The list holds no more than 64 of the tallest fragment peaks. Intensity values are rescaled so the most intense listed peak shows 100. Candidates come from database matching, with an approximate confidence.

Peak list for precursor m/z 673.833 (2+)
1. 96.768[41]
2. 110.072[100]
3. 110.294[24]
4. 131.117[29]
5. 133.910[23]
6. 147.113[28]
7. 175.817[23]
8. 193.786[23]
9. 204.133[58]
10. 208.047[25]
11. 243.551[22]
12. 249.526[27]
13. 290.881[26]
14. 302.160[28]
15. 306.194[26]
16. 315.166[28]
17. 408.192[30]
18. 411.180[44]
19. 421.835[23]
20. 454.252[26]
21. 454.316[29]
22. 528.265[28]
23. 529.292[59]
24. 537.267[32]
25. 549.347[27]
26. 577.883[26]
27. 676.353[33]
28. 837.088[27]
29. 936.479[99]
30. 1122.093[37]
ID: LC(+57.02)HPYFPVEGK
Est. probability: 99%
Matched intensity: 48%; Bond coverage: 5 of 10; From protein: Bile acid-CoA:amino acid N-acyltransferase (Baat, Q63276); Position in protein: 107-117; Residues whose order the peaks leave open: L1-C2, P4-F6, P7-E9
Assigned peaks:
110.072,imm H
147.113,y1+
204.133,y2+
315.166,y3-H2O+
408.192,internal PYF
411.180,b3+
528.265,y9-H2O++
529.292,y5+
537.267,y9++
936.479,y8+

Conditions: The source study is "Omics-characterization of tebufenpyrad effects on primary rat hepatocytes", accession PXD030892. Species sampled: Rattus norvegicus. Experimental condition: treatment: vehicle (DMSO); dose: 0 µM (1% DMSO); time: 24 h. Enzyme: trypsin. Instrument of acquisition: Q Exactive.